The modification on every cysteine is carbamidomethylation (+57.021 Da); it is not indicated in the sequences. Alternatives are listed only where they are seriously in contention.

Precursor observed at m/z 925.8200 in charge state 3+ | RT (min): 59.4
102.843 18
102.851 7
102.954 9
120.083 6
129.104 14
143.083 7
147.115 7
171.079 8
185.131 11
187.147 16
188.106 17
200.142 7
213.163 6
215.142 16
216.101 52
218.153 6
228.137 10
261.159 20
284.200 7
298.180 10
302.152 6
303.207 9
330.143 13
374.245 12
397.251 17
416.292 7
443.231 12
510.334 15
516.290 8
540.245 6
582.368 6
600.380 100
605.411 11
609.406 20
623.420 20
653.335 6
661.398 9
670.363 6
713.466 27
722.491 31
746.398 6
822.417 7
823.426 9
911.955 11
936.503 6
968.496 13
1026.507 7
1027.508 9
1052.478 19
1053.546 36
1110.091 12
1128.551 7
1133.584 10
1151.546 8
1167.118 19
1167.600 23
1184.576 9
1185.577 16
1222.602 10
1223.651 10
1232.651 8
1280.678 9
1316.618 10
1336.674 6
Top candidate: NTNLNLGLLSEDMKVDELDSSIINK 0.99
Molecular formula: C117H199N31O44S | Monoisotopic mass: 2774.4008 Da | Precursor error: +13.5 ppm | Backbone bonds with an ion: 14 of 24 | Source protein: Uncharacterized protein (CNY62_02905, A0A291BW23) | Organism: Brochothrix thermosphacta | Neutral mass: 2774.438 Da | Stretches of unproven order: N1-T2, G7-L8, S10-D12, M13-K14, D16-D19, S20-I22
Fragment annotation: 147.115 = y1, 261.159 = y2, 374.245 = y3, 661.398 = y6, 1133.584 = y10, 1232.651 = y11, 746.398 = y13(2+), 911.955 = y16(2+), 968.496 = y17(2+), 1053.546 = y19(2+), 1110.091 = y20(2+), 1167.118 = y21(2+), 1223.651 = y22(2+), 1280.678 = y23(2+), 216.101 = b2, 330.143 = b3, 443.231 = b4, 670.363 = b6, 129.104 = y1-18, 540.245 = b5-17, 653.335 = b6-17, 188.106 = a2, 302.152 = a3, 284.200 = internal LGL

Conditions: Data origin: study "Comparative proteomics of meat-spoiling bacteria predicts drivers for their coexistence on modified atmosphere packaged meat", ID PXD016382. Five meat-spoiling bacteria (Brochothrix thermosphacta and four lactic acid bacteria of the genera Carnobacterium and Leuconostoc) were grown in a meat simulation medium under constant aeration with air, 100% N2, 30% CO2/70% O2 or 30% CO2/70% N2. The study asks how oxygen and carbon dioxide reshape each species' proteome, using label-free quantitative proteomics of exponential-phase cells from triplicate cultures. The sample: material: bacterial cells; medium: meat simulation medium; time: exponential growth phase. Protease: trypsin. MS instrument: Q Exactive HF-X | fragmentation: HCD.